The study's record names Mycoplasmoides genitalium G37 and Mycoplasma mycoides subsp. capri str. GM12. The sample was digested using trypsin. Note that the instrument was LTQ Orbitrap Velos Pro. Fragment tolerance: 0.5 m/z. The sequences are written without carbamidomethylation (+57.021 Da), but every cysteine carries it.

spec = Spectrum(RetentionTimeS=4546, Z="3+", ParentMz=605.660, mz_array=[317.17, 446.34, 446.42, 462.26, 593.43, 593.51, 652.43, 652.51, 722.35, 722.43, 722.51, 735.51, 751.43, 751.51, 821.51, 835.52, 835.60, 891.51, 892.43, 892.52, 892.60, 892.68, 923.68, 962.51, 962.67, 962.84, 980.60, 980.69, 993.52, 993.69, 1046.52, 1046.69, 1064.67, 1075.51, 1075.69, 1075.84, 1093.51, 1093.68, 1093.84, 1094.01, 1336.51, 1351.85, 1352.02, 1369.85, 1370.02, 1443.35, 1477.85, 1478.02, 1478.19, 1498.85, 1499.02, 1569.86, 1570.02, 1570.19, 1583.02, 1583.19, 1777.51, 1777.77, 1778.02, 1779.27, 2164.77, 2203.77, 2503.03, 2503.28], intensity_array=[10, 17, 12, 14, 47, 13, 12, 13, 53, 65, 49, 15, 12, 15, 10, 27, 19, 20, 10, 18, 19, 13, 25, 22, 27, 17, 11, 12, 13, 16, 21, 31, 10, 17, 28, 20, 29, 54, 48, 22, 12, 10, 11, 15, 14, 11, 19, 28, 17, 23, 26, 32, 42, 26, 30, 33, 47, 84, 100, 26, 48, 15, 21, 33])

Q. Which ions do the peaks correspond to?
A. 317.17 is y3, 446.34 is y4, 593.43 is y5, 722.43 is y6, 835.52 is y7, 993.69 is y9, 1064.67 is y10, 652.51 is b6, 751.51 is b7, 923.68 is b9, 462.26 is b9²⁺, 980.69 is b10, 1093.68 is b11, 1369.85 is b13, 1499.02 is b14, 1570.02 is b15, 962.67 is b10-H2O, 1075.69 is b11-H2O, 1351.85 is b13-H2O

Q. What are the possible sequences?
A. KPESPIVATGIEFEAAR
Reliability: 0.99
Other possibilities: none

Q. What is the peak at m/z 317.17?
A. The peak at m/z 317.17 is assigned to y3, which represents the last 3 residues (AAR), charge 1+.

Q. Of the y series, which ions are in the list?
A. y3, y4, y5, y6, y7, y9 and y10.

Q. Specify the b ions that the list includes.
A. b6, b7, b9, b10, b11, b13, b14 and b15.

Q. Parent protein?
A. DNA-directed RNA polymerase subunit beta (rpoB, Q6MRX6, Mycoplasma mycoides), residues 732 to 748.